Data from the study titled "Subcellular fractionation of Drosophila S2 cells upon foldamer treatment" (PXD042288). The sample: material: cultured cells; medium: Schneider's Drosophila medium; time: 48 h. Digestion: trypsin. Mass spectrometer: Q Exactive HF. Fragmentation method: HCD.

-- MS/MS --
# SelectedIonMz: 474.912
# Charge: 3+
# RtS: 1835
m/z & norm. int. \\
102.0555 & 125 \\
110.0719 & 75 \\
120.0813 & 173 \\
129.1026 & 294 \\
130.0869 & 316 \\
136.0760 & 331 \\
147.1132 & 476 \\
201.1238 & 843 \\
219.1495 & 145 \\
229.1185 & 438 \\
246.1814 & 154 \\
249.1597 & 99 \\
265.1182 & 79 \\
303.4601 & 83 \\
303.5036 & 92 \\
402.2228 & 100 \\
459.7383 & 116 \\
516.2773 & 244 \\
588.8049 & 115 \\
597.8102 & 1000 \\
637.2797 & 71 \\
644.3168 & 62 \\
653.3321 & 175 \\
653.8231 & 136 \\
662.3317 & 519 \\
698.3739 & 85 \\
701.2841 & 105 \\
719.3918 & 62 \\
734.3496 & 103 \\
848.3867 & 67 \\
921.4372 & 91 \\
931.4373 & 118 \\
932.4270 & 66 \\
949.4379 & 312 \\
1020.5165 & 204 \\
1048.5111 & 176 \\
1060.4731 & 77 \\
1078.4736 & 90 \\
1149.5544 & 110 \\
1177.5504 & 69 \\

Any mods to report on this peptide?
Modifications to report: none.

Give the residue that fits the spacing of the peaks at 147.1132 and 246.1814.
Observed 99.0682, residue mass 99.0684, matched to valine (V).

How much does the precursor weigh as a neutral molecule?
A neutral mass of 1421.714 Da follows from (m/z − 1.00728) × 3.

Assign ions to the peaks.
mz,ion
147.1132,y1 +K
246.1814,y2 +V
402.2228,y8(2+)
459.7383,y9(2+) +D
516.2773,y10(2+) +L
597.8102,y11(2+) +Y
662.3317,y12(2+) +E
229.1185,b2 +VE
1177.5504,b11
129.1026,y1-H2O
130.0869,y1-NH3
588.8049,y11-H2O(2+)
653.3321,y12-H2O(2+)
653.8231,y12-NH3(2+)
201.1238,a2
1149.5544,a11
102.0555,E immonium
136.0760,Y immonium

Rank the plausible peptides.
VEYLDRGEGGTVK, 0.99

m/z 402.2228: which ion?
m/z 402.2228 is y8(2+): the last 8 residues (RGEGGTVK), charge 2+.